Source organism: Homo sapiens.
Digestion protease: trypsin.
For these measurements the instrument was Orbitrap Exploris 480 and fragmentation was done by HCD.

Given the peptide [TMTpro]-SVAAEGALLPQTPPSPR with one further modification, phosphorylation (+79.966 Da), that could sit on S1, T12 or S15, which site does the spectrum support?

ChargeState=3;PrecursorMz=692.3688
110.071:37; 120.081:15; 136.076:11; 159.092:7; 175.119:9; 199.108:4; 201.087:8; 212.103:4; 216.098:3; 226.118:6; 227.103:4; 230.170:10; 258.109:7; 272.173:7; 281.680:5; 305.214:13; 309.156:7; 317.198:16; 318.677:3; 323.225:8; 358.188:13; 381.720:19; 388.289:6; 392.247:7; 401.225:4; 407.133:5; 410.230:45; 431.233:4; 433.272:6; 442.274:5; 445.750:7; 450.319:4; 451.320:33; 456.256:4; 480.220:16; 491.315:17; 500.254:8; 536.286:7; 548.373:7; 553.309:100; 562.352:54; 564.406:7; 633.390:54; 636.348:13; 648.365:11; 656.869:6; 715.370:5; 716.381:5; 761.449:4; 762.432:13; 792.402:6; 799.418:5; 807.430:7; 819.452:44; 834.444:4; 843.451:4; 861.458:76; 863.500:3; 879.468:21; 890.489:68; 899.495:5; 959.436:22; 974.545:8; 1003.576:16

The modification is located at T12, i.e. [TMTpro]-SVAAEGALLPQT[Phospho]PPSPR. Take y4 at 456.256 and y5 at 553.309: this evidence fits T12 and not S15. On the basis of b3 at 562.352, b4 at 633.390 and b7 at 890.489, the site that fits is T12, not S1.

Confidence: 99%
Peak assignments: y1 (175.119); y2 (272.173); y4 (456.256); y5 (553.309); y8 (959.436); y8++ (480.220); b1 (392.247); b2 (491.315); b3 (562.352); b4 (633.390); b5 (762.432); b6 (819.452); b7 (890.489); b8 (1003.576); y5-NH3 (536.286); y6-H3PO4 (636.348); y6-H3PO4++ (318.677); y8-H3PO4 (861.458); y8-H3PO4++ (431.233); y9-H3PO4 (974.545); int. AE (201.087); int. PQ (226.118); int. AEG (258.109); int. PQT[Phospho] (407.133); whole tag (305.214)